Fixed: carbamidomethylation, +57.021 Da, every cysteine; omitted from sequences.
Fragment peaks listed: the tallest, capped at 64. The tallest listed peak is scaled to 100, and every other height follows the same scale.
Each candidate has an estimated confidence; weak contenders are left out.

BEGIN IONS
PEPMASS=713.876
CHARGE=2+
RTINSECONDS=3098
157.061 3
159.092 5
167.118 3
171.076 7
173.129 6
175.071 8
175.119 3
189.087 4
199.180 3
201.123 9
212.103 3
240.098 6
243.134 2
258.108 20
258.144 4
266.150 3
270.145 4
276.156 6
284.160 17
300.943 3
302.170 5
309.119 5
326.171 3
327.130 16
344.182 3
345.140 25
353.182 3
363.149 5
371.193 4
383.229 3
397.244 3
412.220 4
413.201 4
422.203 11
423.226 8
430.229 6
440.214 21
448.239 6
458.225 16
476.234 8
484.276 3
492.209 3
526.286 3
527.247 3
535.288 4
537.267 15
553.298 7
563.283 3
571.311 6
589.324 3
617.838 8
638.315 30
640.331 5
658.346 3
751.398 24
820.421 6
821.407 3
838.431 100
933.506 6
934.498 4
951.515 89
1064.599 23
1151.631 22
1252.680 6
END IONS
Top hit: SSTSLLSLTNFEK
Certainty: 0.99
Lower-ranked matches: none
Molecular formula: C62H103N15O23
Monoisotopic mass: 1425.7351 Da
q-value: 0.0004
Order taken from the database: E12-K13
Explained peaks: y2 at 276.156 | y3 at 423.226 | y4 at 537.267 | y5 at 638.315 | y6 at 751.398 | y7 at 838.431 | y8 at 951.515 | y9 at 1064.599 | y10 at 1151.631 | y11 at 1252.680 | b2 at 175.071 | b4 at 363.149 | b5 at 476.234 | b6 at 589.324 | y2-H2O at 258.144 | y7-H2O at 820.421 | y7-NH3 at 821.407 | y8-H2O at 933.506 | y11-H2O++ at 617.838 | b2-H2O at 157.061 | b3-H2O at 258.108 | b4-H2O at 345.140 | b5-H2O at 458.225 | b6-H2O at 571.311 | b7-H2O at 658.346 | a5 at 448.239 | internal ST-H2O at 171.076 | internal SL-CO at 173.129 | internal ST at 189.087 | internal SL at 201.123 | internal TSL-H2O at 284.160 | internal TSL at 302.170 | internal TNFE at 492.209

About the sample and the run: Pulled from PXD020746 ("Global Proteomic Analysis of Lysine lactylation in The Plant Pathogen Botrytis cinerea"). Conditions of this sample: organism: Botrytis cinerea; strain: B05.10; material: mycelium; genotype: wild type; medium: YEPD; extract: anti-lactyllysine enriched tryptic peptides. The sample was digested using trypsin. Measured on Q Exactive HF (HCD).